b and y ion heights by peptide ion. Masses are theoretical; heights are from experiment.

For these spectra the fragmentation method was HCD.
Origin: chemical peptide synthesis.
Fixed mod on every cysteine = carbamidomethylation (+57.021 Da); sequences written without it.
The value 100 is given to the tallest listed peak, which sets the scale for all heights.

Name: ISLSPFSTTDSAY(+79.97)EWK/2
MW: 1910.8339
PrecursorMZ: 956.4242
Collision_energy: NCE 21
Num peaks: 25
147.113 6 y1
201.123 11 b2
314.207 6 b3
333.192 9 y2
401.239 35 b4
462.235 5 y3
498.292 2 b5
645.361 12 b6
705.264 6 y4
732.393 6 b7
756.308 100 y12++
776.302 3 y5
799.824 62 y13++
833.440 3 b8
856.366 31 y14++
863.333 13 y6
899.882 11 y15++
978.360 9 y7
1049.515 7 b10
1079.408 13 y8
1180.456 16 y9
1267.488 17 y10
1414.556 6 y11
1511.609 71 y12
1598.641 8 y13

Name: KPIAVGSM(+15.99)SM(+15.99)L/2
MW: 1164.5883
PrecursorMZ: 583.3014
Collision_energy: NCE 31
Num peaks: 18
132.102 15 y1
226.155 30 b2
279.137 51 y2
339.239 58 b3
366.169 29 y3
400.720 15 b8++
410.276 36 b4
444.236 25 b9++
509.345 100 b5
513.205 10 y4
517.754 16 b10++
566.366 20 b6
653.398 27 b7
657.258 20 y6
756.327 8 y7
800.433 52 b8
887.466 72 b9
1034.501 22 b10

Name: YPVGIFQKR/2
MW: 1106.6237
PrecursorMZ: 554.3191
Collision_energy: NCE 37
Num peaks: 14
175.119 14 y1
261.123 17 b2
303.214 3 y2
360.192 2 b3
374.727 6 y6++
417.213 3 b4
424.261 6 y7++
431.272 5 y3
472.787 22 y8++
578.341 26 y4
691.425 9 y5
748.446 100 y6
847.515 57 y7
944.568 15 y8

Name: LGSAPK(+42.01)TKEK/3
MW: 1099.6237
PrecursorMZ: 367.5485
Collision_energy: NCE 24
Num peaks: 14
147.113 8 y1
171.113 16 b2
258.145 4 b3
276.155 3 y2
386.732 100 y6++
404.250 3 y3
413.245 5 b8++
422.250 27 y7++
465.766 22 y8++
494.277 87 y9++
505.298 7 y4
675.404 6 y5
772.456 57 y6
843.493 5 y7

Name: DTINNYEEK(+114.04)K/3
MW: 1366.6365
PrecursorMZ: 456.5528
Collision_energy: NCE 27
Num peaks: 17
147.113 16 y1
217.082 65 b2
330.166 5 b3
389.251 38 y2
405.703 15 y5++
444.209 10 b4
462.725 16 y6++
518.293 64 y3
519.746 33 y7++
558.252 28 b5
576.288 32 y8++
626.812 4 y9++
647.336 100 y4
721.315 9 b6
810.399 54 y5
924.442 46 y6
1038.485 26 y7

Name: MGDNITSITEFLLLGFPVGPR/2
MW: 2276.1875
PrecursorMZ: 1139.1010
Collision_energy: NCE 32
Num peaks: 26
175.119 6 y1
189.069 1 b2
272.172 4 y2
304.096 9 b3
329.193 12 y3
418.139 20 b4
428.262 1 y4
525.314 46 y5
531.223 17 b5
632.271 7 b6
672.383 18 y6
719.303 5 b7
729.404 72 y7
832.387 3 b8
842.488 44 y8
955.572 40 y9
1062.477 2 b10
1068.656 30 y10
1209.546 1 b11
1215.725 42 y11
1344.767 33 y12
1445.815 100 y13
1558.899 28 y14
1645.931 44 y15
1746.979 53 y16
1860.063 4 y17

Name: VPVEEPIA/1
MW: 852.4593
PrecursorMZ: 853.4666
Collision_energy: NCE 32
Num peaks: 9
197.128 67 b2
203.139 16 y2
296.197 23 b3
300.192 72 y3
425.239 53 b4
554.282 100 b5
651.335 18 b6
754.398 16 y7
764.419 9 b7

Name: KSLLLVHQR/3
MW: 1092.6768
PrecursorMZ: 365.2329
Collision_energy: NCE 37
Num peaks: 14
175.119 70 y1
216.134 2 b2
220.622 45 y3++
270.156 9 y4++
303.178 56 y2
326.698 6 y5++
329.218 4 b3
383.240 3 y6++
440.236 100 y3
442.302 10 b4
539.305 82 y4
555.386 2 b5
652.389 74 y5
765.473 44 y6